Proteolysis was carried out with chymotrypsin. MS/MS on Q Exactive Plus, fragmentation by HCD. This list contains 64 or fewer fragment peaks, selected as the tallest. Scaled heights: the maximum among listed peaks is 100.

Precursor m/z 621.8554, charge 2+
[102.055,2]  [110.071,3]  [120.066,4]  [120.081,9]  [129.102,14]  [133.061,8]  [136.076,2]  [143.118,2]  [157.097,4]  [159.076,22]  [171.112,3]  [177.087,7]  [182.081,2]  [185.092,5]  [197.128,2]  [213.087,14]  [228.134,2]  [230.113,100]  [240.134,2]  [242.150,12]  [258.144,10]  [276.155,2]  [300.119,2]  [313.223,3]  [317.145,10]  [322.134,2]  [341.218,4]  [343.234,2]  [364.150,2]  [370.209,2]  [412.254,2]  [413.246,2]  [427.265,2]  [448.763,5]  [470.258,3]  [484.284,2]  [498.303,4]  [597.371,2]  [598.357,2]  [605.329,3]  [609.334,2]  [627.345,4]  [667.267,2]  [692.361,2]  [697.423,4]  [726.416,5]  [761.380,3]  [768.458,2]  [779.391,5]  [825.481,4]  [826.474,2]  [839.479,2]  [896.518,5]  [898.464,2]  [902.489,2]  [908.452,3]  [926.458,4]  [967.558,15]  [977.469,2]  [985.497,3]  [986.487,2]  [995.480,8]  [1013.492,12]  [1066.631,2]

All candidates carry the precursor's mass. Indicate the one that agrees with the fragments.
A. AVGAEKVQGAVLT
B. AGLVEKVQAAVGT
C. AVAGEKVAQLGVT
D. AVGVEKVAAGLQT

Select B (AGLVEKVQAAVGT). How many b and y ions does each candidate match? 3 for A, 16 for B, 7 for C and 6 for D.

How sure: 0.99
Fragment assignments: 159.076 (y2-H2O) | 967.558 (b10) | 242.150 (b3) | 258.144 (y3-H2O) | 177.087 (y2) | 896.518 (b9) | 448.763 (b9++) | 120.066 (y1) | 825.481 (b8) | 697.423 (b7) | 627.345 (y7-H2O) | 341.218 (b4) | 313.223 (a4) | 470.258 (b5) | 1066.631 (b11) | 427.265 (int. KVQA) | 598.357 (b6) | 484.284 (b10++) | 228.134 (int. AVG) | 413.246 (b8++) | 902.489 (y9) | 370.209 (int. VQAA) | 102.055 (y1-H2O) | 276.155 (y3)